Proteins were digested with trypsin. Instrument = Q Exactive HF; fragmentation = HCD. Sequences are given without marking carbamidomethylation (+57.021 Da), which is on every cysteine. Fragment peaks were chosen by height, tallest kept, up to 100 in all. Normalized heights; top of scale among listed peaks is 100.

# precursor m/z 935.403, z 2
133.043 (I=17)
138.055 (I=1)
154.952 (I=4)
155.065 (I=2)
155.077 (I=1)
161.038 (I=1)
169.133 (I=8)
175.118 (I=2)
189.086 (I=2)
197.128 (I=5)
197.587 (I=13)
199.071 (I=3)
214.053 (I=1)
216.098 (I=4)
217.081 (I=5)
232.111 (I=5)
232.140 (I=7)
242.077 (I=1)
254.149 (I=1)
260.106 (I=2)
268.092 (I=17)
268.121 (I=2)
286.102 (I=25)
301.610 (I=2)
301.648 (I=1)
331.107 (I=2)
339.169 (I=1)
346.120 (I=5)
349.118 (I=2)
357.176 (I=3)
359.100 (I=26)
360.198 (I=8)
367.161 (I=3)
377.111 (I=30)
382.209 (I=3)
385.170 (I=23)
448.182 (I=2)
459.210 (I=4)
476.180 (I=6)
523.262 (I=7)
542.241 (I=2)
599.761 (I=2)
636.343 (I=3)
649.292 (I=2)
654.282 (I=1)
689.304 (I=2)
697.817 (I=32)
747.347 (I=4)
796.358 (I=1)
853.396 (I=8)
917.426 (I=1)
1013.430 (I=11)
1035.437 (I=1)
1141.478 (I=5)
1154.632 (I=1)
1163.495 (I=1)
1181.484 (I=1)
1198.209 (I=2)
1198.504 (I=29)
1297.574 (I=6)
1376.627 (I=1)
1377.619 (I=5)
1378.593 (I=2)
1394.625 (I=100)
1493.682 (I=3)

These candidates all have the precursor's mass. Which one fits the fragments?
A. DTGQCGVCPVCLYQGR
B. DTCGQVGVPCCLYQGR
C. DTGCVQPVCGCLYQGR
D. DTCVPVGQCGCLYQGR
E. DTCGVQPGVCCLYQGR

(D)
Ion matches (b and y): 6 for A, 9 for B, 8 for C, 19 for D and 9 for E.

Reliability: confident, 99%
Labelled peaks: C(cam) immonium 133.043, int. VP-CO 169.133, y1 175.118, a2 189.086, int. VP 197.128, b2-H2O 199.071, b2 217.081, int. CV-CO 232.111, y2 232.140, int. PVG 254.149, int. CV 260.106, int. GQC 346.120, a3 349.118, b3-H2O 359.100, y3 360.198, b3 377.111, int. PVGQ 382.209, a4 448.182, b4 476.180, y4 523.262, int. PVGQC 542.241, y10(2+) 599.761, y5 636.343, y11(2+) 649.292, b6-H2O 654.282, y12-NH3(2+) 689.304, y12(2+) 697.817, y13(2+) 747.347, y7 853.396, y8 1013.430, y9 1141.478, y10-NH3 1181.484, y10 1198.504, y11 1297.574, y12 1394.625, y13 1493.682